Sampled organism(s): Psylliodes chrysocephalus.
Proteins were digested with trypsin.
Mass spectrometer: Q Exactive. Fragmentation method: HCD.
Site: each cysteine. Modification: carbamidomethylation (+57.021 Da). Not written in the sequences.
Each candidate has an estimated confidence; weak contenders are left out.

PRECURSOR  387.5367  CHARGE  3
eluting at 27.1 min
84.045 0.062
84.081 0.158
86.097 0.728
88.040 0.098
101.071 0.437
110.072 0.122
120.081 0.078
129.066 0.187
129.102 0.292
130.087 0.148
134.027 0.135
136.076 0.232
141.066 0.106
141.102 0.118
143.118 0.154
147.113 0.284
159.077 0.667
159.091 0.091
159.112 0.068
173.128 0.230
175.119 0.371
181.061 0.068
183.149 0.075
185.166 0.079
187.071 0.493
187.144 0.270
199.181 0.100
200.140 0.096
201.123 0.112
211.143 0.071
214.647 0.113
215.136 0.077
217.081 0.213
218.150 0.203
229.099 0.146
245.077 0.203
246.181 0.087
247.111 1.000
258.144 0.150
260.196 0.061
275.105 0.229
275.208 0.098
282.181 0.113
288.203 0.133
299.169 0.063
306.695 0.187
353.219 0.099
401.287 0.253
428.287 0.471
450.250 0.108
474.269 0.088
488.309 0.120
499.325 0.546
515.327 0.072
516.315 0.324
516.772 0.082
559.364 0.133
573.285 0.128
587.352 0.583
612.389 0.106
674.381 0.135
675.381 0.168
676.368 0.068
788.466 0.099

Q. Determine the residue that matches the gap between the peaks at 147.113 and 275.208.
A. Gap of 128.095 observed, consistent with residue mass 128.095 for lysine (K).

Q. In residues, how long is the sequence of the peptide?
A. Residue count: 10.

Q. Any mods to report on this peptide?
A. None to report.

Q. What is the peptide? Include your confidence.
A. GADELDWVKK [99%]

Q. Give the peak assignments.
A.
y(1): 147.11
y(2): 275.21
y(5): 675.38
y(6): 788.47
y(8)++: 516.77
b(2): 129.07
y(1)-H2O: 129.10
y(1)-NH3: 130.09
y(7)-H2O++: 450.25
a(2): 101.07
immonium E-H2O: 84.05
immonium K-NH3: 84.08
immonium L/I: 86.10
immonium D: 88.04
immonium W: 159.09

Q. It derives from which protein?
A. Obscurin (PSYICH_LOCUS8494, A0A9P0GFX6), residues 4016 to 4025.

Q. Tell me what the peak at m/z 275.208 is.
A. What appears at m/z 275.208 is y(2), namely the last 2 residues (KK), charge 1+.